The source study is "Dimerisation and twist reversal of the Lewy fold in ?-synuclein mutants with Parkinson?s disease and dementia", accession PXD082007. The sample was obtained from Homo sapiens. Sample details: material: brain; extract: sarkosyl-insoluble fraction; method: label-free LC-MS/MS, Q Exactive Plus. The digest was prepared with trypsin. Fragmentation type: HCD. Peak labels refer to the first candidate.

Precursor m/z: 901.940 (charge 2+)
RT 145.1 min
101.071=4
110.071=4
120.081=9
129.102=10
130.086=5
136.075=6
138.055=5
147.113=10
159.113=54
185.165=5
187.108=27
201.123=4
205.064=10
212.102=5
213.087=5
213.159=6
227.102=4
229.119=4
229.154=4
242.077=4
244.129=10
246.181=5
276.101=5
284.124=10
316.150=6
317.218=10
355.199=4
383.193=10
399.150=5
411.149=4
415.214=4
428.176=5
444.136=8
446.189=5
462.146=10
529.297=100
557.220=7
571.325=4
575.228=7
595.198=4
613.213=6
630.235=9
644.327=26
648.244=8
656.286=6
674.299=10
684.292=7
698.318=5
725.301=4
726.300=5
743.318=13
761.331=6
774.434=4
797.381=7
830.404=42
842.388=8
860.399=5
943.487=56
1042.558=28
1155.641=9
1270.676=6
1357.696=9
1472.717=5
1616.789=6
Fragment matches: 129.102 y1-H2O, 130.086 y1-NH3, 147.113 y1, 159.113 a2, 185.165 int. LV-CO, 187.108 b2, 201.123 int. DL-CO, 213.087 int. DP, 213.159 int. LV, 229.119 int. DL, 229.154 y2-NH3, 244.129 b3, 246.181 y2, 284.124 int. PDA, 316.150 int. SDL, 317.218 y3, 383.193 int. PDAV, 399.150 int. DPDA, 415.214 y4-NH3, 428.176 b5-H2O, 446.189 b5, 529.297 y5, 630.235 b7-H2O, 644.327 y6, 648.244 b7, 743.318 b8-H2O, 761.331 b8, 830.404 y7, 842.388 b9-H2O, 860.399 b9, 943.487 y8, 1042.558 y9, 1155.641 y10, 1270.676 y11, 1357.696 y12, 1472.717 y13, 1616.789 y15
Potential peptides:
  SVGSDSDLVIWDPDAVK [secure]
Elemental formula: C79H123N19O29; Theoretical neutral mass: 1801.8734 Da; Intensity explained: 77%; Bonds covered: 14 of 16; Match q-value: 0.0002; Protein match: Dihydropyrimidinase-related protein 3 (DPYSL3, Q14195); Residues: 402-418; Protein's organism: Homo sapiens; Termini: one end was not made by the enzyme; Order taken from the database: S1-V2, P13-D14